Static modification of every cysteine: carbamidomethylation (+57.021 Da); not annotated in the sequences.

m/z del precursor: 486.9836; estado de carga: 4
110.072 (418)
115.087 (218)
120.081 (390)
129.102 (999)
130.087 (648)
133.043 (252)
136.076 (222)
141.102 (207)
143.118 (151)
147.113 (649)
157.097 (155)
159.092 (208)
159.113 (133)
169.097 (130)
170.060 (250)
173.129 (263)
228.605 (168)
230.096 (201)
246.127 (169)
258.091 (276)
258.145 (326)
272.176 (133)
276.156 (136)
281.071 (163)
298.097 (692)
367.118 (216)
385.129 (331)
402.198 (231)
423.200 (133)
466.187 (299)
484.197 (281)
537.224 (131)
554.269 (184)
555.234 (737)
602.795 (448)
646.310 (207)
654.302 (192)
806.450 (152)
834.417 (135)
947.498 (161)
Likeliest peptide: CHSVAVSPCIERCLEK
Estimated confidence: 99%
Mods: only the fixed ones
Formula: C79H133N25O26S3
Error: +1.9 ppm
Bonds covered: 11 of 15
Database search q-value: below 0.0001
Protein: N-myc-interactor (Nmi, O35309)
Residues: 231-246
Taxon: Mus musculus
Precursor neutral mass: 1943.905 Da
Order not fixed by the main ion series: C1-H2, E11-L14
Ions assigned:
y1: 147.113
y2: 276.156
y6: 834.417
y7: 947.498
y8^2+: 554.269
y9^2+: 602.795
y9^3+: 402.198
y10^2+: 646.310
b2: 298.097
b3: 385.129
b4: 484.197
b5: 555.234
b6: 654.302
y1-H2O: 129.102
y1-NH3: 130.087
y2-H2O: 258.145
b3-H2O: 367.118
b4-H2O: 466.187
b5-H2O: 537.224
a1: 133.043
int PC-CO: 230.096
int PC: 258.091
H immonium: 110.072

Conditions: Organism of origin: Mus musculus. Experimental condition: fraction: SAX fraction pH 11. Protease for the digest: trypsin. The fragmentation method was HCD.